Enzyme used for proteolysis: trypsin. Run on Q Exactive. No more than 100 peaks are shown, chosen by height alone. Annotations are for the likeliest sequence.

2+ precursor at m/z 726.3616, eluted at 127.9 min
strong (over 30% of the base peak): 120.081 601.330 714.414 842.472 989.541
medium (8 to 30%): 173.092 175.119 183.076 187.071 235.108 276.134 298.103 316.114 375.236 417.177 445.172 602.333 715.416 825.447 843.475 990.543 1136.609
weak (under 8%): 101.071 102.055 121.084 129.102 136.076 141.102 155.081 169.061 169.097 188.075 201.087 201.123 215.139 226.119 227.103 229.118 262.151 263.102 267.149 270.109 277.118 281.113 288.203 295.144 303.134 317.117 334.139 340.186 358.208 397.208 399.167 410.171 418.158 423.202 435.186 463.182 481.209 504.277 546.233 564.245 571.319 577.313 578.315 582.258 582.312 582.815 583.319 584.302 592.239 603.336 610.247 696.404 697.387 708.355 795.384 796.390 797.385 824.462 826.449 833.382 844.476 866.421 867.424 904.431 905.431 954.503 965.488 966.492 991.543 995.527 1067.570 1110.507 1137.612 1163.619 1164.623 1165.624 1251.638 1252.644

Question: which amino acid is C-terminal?
R (arginine).

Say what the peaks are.
y1 (175.119), y2 (262.151), y3 (375.236), y4 (504.277), y5 (601.330), y6 (714.414), y7 (842.472), y8 (989.541), y9 (1136.609), y10 (1251.638), b2 (201.087), b3 (316.114), b4 (463.182), b5 (610.247), y3-17 (358.208), y5-18 (583.319), y5-17 (584.302), y6-18 (696.404), y6-17 (697.387), y7-18 (824.462), y7-17 (825.447), b2-18 (183.076), b3-18 (298.103), b4-18 (445.172), b5-18 (592.239), b7-18 (833.382), a1 (102.055), a2 (173.092), a4 (435.186), a5 (582.258), internal-AD (187.071), internal-LS (201.123), internal-PE (227.103), internal-DF-28 (235.108), internal-DF (263.102), internal-FF-28 (267.149), internal-FQ (276.134), internal-FF (295.144), internal-ADF (334.139), internal-LPE (340.186), internal-DFF (410.171), internal-FFQ (423.202), internal-ADFF (481.209), immonium Q (101.071), immonium F (120.081), immonium F iso1 (121.084), internal-AD iso1 (188.075), b3 iso1 (317.117), y5 iso1 (602.333), y5 iso2 (603.336), y6 iso1 (715.416), y7-17 iso1 (826.449), y7 iso1 (843.475), y7 iso2 (844.476), y8 iso1 (990.543), y8 iso2 (991.543), y9 iso1 (1137.612), y10 iso1 (1252.644)

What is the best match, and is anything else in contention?
* EADFFQLPELSR (confidence 99%)

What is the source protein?
Potassium channel tetramerisation domain containing 12.2 (A0A8C4IH18), residues 100 to 111.